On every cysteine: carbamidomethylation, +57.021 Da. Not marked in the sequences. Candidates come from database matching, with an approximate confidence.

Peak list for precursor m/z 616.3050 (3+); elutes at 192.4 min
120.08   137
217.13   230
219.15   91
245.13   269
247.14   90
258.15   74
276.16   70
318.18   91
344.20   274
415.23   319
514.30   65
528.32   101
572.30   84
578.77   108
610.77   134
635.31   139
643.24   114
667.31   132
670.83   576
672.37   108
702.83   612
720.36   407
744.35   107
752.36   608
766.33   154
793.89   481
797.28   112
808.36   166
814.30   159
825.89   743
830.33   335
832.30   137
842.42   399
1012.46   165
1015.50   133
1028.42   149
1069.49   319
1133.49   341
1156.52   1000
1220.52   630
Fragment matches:
mz,ion
276.16,y2 +EK
830.33,y7
1133.49,y10 +GFV
1220.52,y11 +S
610.77,y11(2+)
667.31,y12(2+) +I
702.83,y13(2+) +A
752.36,y14(2+) +V
825.89,y15(2+) +F
344.20,b3 +VPF
514.30,b5 +VA
258.15,y2-H2O
572.30,y5-CH4SO
766.33,y7-CH4SO
1069.49,y10-CH4SO
1156.52,y11-CH4SO
578.77,y11-CH4SO(2+)
635.31,y12-CH4SO(2+)
670.83,y13-CH4SO(2+)
720.36,y14-CH4SO(2+)
793.89,y15-CH4SO(2+)
217.13,int. PF-CO
219.15,int. FV-CO
245.13,int. PF
247.14,int. FV
318.18,int. FVA
415.23,int. PFVA
528.32,int. PFVAI
120.08,immonium F
Top hit: VPFVAISGFVGDNM[Oxidation]VEK with a sodium ion in place of a proton (+21.982 Da) (unlocalised) [0.90]
Measured neutral mass: 1845.893 Da

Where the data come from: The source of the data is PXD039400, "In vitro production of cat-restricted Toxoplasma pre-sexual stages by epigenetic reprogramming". Organisms in this study: Homo sapiens and Toxoplasma gondii RH. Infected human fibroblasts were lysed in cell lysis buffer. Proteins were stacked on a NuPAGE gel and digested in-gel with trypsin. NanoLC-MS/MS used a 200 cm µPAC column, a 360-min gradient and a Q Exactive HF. Conditions of this sample: strain: RH AP2XII-1 mAID / AP2XI-2 mAID; material: infected human foreskin fibroblast cells; genotype: AP2XII-1 and AP2XI-2 conditional double knockdown (auxin-inducible degron); treatment: indole-3-acetic acid (AP2 depletion); time: 48 h; medium: DMEM with 10% fetal bovine serum. The protease used was trypsin. The instrument used was Q Exactive HF.